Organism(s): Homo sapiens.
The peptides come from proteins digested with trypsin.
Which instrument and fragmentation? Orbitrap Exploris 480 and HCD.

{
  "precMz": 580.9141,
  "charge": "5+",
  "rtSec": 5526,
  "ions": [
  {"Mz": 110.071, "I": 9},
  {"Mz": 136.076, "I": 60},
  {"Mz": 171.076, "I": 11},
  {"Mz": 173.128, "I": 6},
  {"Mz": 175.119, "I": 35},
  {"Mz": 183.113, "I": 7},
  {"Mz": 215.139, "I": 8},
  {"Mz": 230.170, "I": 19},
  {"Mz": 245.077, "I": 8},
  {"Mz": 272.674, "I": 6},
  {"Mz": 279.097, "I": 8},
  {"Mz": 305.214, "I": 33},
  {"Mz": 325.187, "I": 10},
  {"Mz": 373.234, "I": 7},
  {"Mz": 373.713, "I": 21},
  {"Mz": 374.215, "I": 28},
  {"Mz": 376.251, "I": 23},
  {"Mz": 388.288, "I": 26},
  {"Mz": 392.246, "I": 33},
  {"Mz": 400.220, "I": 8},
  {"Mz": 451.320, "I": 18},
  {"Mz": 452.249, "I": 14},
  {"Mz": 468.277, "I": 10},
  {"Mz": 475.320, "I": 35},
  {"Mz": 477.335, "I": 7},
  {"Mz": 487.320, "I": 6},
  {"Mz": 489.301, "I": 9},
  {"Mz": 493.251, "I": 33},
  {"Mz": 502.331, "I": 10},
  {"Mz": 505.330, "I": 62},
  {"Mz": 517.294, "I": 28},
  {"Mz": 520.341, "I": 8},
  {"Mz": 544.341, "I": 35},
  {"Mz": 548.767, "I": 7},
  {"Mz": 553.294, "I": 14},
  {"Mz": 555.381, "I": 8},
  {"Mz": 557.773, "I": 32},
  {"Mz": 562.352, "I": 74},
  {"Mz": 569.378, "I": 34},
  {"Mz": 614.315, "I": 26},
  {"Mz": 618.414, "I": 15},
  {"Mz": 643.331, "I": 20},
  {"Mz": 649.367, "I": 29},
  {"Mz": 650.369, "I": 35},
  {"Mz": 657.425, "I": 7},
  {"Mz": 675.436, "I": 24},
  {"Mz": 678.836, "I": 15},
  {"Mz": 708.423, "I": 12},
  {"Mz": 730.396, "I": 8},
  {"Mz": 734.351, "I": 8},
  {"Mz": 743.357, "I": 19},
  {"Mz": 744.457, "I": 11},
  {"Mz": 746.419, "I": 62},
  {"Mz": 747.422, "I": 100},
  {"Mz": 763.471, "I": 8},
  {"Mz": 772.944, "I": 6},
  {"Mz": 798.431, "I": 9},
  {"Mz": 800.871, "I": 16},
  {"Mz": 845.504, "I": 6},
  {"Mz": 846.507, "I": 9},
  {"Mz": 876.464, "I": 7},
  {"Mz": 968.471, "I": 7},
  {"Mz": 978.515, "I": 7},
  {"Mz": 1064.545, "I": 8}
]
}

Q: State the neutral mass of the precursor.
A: 2899.534 Da, from (m/z − 1.00728) × 5.

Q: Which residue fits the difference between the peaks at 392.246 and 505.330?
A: Observed difference: 113.084. Matching residue: leucine or isoleucine (L/I). Residue mass: 113.084.

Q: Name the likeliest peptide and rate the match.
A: [TMTpro]-SILSK[TMTpro]YDEELEGERPHSFR
Estimated confidence: almost certain
Alternatives: none close

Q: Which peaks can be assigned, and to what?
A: 110.07 [imm. H] | 136.08 [imm. Y] | 175.12 [y1] | 305.21 [cleaved tag] | 392.25 [b1] | 400.22 [y6^2] | 477.34 [a2] | 487.32 [b2-H2O] | 493.25 [y8^2] | 505.33 [b2] | 548.77 [y9-H2O^2] | 557.77 [y9^2] | 569.38 [b5^2] | 614.32 [y10^2] | 618.41 [b3] | 643.33 [y5] | 678.84 [y11^2] | 708.42 [b7^2] | 734.35 [y12-H2O^2] | 743.36 [y12^2] | 772.94 [b8^2] | 798.43 [internal-SK[TMTpro]YD] | 800.87 [y13^2] | 968.47 [y8-NH3]
Another precursor seems to contribute: [TMTpro]-AVSISTEPPTYLR, 3+, precursor 580.00. Ions: 475.32 [b2] | 562.35 [b3] | 649.37 [y5] | 675.44 [b4] | 746.42 [y6]